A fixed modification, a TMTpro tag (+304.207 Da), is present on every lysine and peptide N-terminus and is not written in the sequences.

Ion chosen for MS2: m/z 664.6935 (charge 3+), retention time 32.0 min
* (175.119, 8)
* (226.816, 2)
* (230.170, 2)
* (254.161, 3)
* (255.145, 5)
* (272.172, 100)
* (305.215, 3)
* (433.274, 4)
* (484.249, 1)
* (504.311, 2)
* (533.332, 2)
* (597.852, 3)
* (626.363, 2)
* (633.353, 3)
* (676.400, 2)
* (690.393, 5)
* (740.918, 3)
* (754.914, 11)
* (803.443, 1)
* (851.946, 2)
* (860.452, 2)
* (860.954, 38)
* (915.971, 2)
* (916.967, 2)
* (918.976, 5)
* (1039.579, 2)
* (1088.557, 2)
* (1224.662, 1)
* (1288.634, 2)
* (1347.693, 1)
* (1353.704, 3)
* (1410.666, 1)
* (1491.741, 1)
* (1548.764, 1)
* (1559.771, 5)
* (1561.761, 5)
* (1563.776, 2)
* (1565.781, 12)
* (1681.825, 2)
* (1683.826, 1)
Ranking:
1) QAEKEGQEPDPR, 99%
Modified residues: only the fixed ones
Formula: C72[13C]14H140N20[15N]4O29
Theoretical neutral mass: 1991.0569 Da
Intensity explained: 76%
Cleavages seen: 11 of 11
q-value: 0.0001
Order not fixed by the main ion series: none
Matched peaks:
* (175.119, 8) (y1)
* (226.816, 2) (unknown)
* (230.170, 2) (unknown)
* (254.161, 3) (y2-H2O)
* (255.145, 5) (y2-NH3)
* (272.172, 100) (y2)
* (305.215, 3) (intact tag)
* (433.274, 4) (b1)
* (484.249, 1) (y4)
* (504.311, 2) (b2)
* (533.332, 2) (b4^2)
* (597.852, 3) (b5^2)
* (626.363, 2) (b6^2)
* (633.353, 3) (b3)
* (676.400, 2) (unknown)
* (690.393, 5) (b7^2)
* (740.918, 3) (unknown)
* (754.914, 11) (b8^2)
* (803.443, 1) (b9^2)
* (851.946, 2) (b10-H2O^2)
* (860.452, 2) (unknown)
* (860.954, 38) (b10^2)
* (915.971, 2) (unknown)
* (916.967, 2) (unknown)
* (918.976, 5) (unknown)
* (1039.579, 2) (unknown)
* (1088.557, 2) (unknown)
* (1224.662, 1) (unknown)
* (1288.634, 2) (unknown)
* (1347.693, 1) (unknown)
* (1353.704, 3) (unknown)
* (1410.666, 1) (unknown)
* (1491.741, 1) (unknown)
* (1548.764, 1) (unknown)
* (1559.771, 5) (unknown)
* (1561.761, 5) (unknown)
* (1563.776, 2) (unknown)
* (1565.781, 12) (unknown)
* (1681.825, 2) (unknown)
* (1683.826, 1) (unknown)

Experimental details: Protease: trypsin. Acquired on Orbitrap Fusion Lumos.